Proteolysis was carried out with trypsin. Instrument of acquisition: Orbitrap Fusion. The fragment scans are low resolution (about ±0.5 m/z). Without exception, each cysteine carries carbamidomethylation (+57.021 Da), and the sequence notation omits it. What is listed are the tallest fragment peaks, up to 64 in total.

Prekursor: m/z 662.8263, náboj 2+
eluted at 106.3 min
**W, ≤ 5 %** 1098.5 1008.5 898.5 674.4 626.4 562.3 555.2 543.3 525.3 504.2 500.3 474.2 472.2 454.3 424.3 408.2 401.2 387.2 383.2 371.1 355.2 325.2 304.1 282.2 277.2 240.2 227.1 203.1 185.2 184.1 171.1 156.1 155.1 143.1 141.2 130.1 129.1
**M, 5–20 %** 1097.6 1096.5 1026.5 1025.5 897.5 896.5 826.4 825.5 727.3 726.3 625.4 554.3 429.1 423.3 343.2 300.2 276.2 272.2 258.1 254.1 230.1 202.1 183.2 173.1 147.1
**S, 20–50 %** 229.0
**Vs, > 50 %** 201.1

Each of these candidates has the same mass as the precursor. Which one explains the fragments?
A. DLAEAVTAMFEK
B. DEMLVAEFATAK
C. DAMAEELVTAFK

A, namely DLAEAVTAMFEK. Totals of matched b and y ions: 14 for A, 1 for B and 2 for C.

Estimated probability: 99%
Interpreted peaks: 147.1 [y1] | 276.2 [y2] | 423.3 [y3] | 554.3 [y4] | 625.4 [y5] | 726.3 [y6] | 825.5 [y7] | 896.5 [y8] | 1025.5 [y9] | 1096.5 [y10] | 229.0 [b2] | 300.2 [b3] | 429.1 [b4] | 500.3 [b5] | 129.1 [y1-18] | 258.1 [y2-18] | 282.2 [b3-18] | 201.1 [a2] | 272.2 [a3] | 401.2 [a4] | 472.2 [a5] | 424.3 [y3 isotope] | 555.2 [y4 isotope] | 626.4 [y5 isotope] | 727.3 [y6 isotope] | 826.4 [y7 isotope] | 897.5 [y8 isotope] | 1097.6 [y10 isotope]